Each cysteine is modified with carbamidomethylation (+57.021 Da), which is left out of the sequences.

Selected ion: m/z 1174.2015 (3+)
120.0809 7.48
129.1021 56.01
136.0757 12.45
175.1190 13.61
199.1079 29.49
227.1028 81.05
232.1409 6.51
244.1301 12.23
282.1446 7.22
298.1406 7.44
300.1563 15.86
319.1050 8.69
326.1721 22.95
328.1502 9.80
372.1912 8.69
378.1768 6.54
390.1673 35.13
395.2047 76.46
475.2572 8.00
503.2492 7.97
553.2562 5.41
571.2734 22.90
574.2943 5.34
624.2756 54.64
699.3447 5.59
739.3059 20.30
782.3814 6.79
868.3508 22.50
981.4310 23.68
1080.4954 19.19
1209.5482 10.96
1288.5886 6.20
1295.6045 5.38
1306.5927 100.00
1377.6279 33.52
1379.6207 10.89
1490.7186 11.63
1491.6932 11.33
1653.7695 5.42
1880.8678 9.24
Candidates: {"EGIK[Formyl]DGATM[Oxidation]KTFCGTPEYLAPEVLEDNDYGR": "about even, 45%", "[Formyl]-EGIKDGATM[Oxidation]KTFCGTPEYLAPEVLEDNDYGR": "less likely, 35%", "another sequence or form": "less likely, 20%"}
The fragments leave the site open.
Fragment matches, assuming the first:
120.0809 7.48 <immonium F>
129.1021 56.01 <n/a>
136.0757 12.45 <immonium Y>
175.1190 13.61 <y1>
199.1079 29.49 <int TP>
227.1028 81.05 <int PE>
232.1409 6.51 <y2>
244.1301 12.23 <n/a>
282.1446 7.22 <b3-H2O>
298.1406 7.44 <int APE>
300.1563 15.86 <b3>
319.1050 8.69 <int CGT>
326.1721 22.95 <int PEV>
328.1502 9.80 <int TPE>
372.1912 8.69 <n/a>
378.1768 6.54 <y3-NH3>
390.1673 35.13 <int PEY>
395.2047 76.46 <y3>
475.2572 8.00 <n/a>
503.2492 7.97 <int PEYL>
553.2562 5.41 <b5-H2O>
571.2734 22.90 <b5>
574.2943 5.34 <n/a>
624.2756 54.64 <y5>
699.3447 5.59 <n/a>
739.3059 20.30 <y6>
782.3814 6.79 <n/a>
868.3508 22.50 <y7>
981.4310 23.68 <y8>
1080.4954 19.19 <y9>
1209.5482 10.96 <y10>
1288.5886 6.20 <y11-H2O>
1295.6045 5.38 <n/a>
1306.5927 100.00 <y11>
1377.6279 33.52 <y12>
1379.6207 10.89 <n/a>
1490.7186 11.63 <y13>
1491.6932 11.33 <n/a>
1653.7695 5.42 <y14>
1880.8678 9.24 <n/a>

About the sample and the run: Species: Homo sapiens. Recorded for this sample: strain: HEK293T; material: cells; genotype: HA-AKT1 overexpression; time: 48 h post transfection; extract: HA immunoprecipitation, AKT1 gel band. The digest was prepared with trypsin. Acquisition details: instrument Orbitrap Fusion Lumos, fragmentation HCD.